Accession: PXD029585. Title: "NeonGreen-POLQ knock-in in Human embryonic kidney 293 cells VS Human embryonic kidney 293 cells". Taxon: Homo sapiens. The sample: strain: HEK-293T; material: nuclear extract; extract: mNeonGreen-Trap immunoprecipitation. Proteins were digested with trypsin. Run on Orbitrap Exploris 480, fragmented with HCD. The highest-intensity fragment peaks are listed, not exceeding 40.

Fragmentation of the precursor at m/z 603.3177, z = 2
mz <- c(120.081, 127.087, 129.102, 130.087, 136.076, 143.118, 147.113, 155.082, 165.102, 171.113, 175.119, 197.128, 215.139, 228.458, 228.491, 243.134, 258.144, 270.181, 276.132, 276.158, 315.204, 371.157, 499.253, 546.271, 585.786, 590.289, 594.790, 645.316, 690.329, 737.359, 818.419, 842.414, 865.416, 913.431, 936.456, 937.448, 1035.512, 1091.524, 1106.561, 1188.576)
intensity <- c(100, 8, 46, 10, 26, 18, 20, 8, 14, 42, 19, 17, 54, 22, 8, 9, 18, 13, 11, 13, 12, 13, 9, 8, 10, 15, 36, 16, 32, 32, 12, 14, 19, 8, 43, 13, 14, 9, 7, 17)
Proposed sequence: VAVAQFSQEAR (confident)
PTMs: none | Monoisotopic mass: 1204.6200 Da | Mass error: +0.7 ppm | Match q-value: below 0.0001 | Source protein: Sal-like protein 1 (SALL1, Q9NSC2) | Position in protein: 205-215 | Order not shown by the fragments: S7-A10
Fragment matches: {"y1": 175.12, "y5": 590.29, "y6": 737.36, "y7": 865.42, "y8": 936.46, "y9": 1035.51, "y10": 1106.56, "b2": 171.11, "b3": 270.18, "a2": 143.12, "immonium F": 120.08}